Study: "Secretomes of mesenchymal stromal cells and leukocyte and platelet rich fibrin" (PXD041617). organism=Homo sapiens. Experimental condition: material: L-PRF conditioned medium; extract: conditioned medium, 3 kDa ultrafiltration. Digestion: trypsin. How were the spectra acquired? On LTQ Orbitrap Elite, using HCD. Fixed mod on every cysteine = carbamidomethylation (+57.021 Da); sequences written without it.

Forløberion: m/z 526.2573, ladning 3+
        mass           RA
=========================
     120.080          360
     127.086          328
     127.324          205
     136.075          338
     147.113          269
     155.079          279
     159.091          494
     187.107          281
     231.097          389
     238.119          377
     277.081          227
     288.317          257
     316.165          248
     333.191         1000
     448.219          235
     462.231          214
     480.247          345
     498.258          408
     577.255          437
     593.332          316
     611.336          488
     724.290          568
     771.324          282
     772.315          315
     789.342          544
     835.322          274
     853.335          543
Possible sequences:
1. GPTELLIEM[+15.9949]EDWK, probability 0.99
Mods: oxidation on M9 | Theoretical neutral mass: 1575.7491 Da | Protein match: Fibrinogen beta chain (FGB, P02675) | Residues: 336-348 | Species: Homo sapiens
Explained peaks: 147.113 y1 | 333.191 y2 | 448.219 y3 | 577.255 y4 | 724.290 y5 | 853.335 y6 | 155.079 b2 | 498.258 b5 | 611.336 b6 | 316.165 y2-NH3 | 789.342 y6-CH4SO | 835.322 y6-H2O | 238.119 b3-H2O | 480.247 b5-H2O | 593.332 b6-H2O | 127.086 a2 | 231.097 internal TE | 277.081 internal EM[+15.9949] | 159.091 imm. W